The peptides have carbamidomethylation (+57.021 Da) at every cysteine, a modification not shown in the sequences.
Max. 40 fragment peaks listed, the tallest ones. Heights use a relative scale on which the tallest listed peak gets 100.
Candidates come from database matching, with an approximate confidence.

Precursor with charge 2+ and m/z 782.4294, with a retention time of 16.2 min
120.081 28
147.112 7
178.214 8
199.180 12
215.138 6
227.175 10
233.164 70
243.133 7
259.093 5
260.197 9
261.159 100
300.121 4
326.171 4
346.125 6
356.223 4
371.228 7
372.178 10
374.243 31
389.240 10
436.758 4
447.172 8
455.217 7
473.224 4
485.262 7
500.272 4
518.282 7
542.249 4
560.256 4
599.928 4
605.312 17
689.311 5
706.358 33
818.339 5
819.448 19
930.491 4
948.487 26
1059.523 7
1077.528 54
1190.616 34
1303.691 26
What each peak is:
147.112  y1
260.197  y2
389.240  y3
518.282  y4
605.312  y5
706.358  y6
819.448  y7
948.487  y8
1077.528  y9
1190.616  y10
1303.691  y11
261.159  b2
374.243  b3
371.228  y3-H2O
500.272  y4-H2O
1059.523  y9-H2O
233.164  a2
199.180  internal-LL-CO
215.138  internal-IT
227.175  internal-LL
243.133  internal-LE
259.093  internal-EE
346.125  internal-SEE
372.178  internal-LEE
447.172  internal-TSEE
473.224  internal-EEIT
485.262  internal-LLEE
120.081  immonium F
Suggested sequence: LFLLEEITSEELK (confidence 99%)
Monoisotopic mass: 1562.8443 Da
Error: -0.1 ppm
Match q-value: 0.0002
Observed mass: 1562.844 Da
Order not shown by the fragments: L1-F2

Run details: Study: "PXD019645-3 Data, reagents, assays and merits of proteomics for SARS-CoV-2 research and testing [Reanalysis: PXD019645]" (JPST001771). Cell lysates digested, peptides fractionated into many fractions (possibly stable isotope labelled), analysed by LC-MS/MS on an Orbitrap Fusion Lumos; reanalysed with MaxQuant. Recorded for this sample: material: cells. Digested with trypsin. Instrument used: Orbitrap Fusion Lumos.